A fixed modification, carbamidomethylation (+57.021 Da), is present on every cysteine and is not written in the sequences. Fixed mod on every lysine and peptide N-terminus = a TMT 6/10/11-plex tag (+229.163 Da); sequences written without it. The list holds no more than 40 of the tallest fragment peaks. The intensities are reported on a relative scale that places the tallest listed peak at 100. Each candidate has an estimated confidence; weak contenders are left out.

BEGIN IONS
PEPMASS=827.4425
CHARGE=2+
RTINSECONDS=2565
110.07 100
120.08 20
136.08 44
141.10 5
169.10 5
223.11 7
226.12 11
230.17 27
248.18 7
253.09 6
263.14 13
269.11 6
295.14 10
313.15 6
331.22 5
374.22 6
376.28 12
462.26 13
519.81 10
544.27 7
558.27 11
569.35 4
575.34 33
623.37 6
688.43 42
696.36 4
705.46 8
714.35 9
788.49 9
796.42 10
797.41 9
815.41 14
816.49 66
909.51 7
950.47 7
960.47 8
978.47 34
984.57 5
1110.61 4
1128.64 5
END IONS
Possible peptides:
  TMLLQPAGSLGSYS (almost certain)
PTMs: only the fixed ones
Chemical formula: C70[13C]4H121N16[15N]O23S
Calculated mass: 1652.8646 Da
Matched intensity: 45%
Bonds covered: 8 of 13
Protein: Prostaglandin-H2 D-isomerase (PTGDS, P41222)
Residues: 93-106
Taxon: Homo sapiens
Measured neutral mass: 1652.870 Da
Peptide ends: one end was not made by the enzyme
Order not shown by the fragments: P6-A7, G8-S9, L10-S12, Y13-S14
Fragment annotation: 136.08 Y immonium, 226.12 internal PAG, 230.17 whole tag, 269.11 y2, 313.15 internal PAGS, 331.22 b1, 462.26 b2, 575.34 b3, 688.43 b4, 788.49 a5, 816.49 b5, 984.57 b7, 1110.61 b9-H2O, 1128.64 b9

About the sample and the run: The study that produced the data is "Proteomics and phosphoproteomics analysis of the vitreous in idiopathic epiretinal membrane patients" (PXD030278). The origin of the sample is Homo sapiens. Sample details: material: vitreous humor. The digesting enzyme was trypsin. Instrument used: Orbitrap Exploris 480. Fragmentation used: HCD.